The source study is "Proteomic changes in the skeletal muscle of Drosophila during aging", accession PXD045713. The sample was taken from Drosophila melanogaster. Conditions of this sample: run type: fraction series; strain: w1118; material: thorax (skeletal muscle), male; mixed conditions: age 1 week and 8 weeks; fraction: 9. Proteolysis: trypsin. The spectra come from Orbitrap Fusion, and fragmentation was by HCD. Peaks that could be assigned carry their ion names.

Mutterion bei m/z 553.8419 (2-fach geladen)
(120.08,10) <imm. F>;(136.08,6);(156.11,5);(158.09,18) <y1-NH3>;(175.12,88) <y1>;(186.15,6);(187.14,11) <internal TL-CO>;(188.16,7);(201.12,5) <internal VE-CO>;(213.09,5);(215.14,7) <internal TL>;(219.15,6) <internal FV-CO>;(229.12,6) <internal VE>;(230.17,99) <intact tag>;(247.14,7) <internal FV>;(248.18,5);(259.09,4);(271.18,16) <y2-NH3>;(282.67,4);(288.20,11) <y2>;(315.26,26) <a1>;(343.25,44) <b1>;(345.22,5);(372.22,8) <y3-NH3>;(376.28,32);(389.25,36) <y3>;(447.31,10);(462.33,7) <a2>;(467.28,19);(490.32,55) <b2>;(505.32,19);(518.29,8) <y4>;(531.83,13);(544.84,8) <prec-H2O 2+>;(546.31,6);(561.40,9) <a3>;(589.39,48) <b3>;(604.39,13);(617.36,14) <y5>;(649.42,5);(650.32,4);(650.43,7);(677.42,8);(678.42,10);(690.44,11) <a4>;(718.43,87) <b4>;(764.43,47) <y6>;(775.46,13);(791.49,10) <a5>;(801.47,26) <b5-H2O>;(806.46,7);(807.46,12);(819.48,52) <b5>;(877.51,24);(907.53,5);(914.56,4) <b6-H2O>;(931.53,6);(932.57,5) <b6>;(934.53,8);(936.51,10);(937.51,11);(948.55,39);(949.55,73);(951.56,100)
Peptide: [+229.1629]-LFVETLR (confidence 99%)
Molecular formula: C49[13C]4H88N11[15N]O13 | Error: -0.5 ppm | Share of listed intensity explained: 61% | Cleavages seen: 6 of 6 | Source protein: Limpet, isoform K (Lmpt, Q7KUQ6) | Neutral mass: 1105.669 Da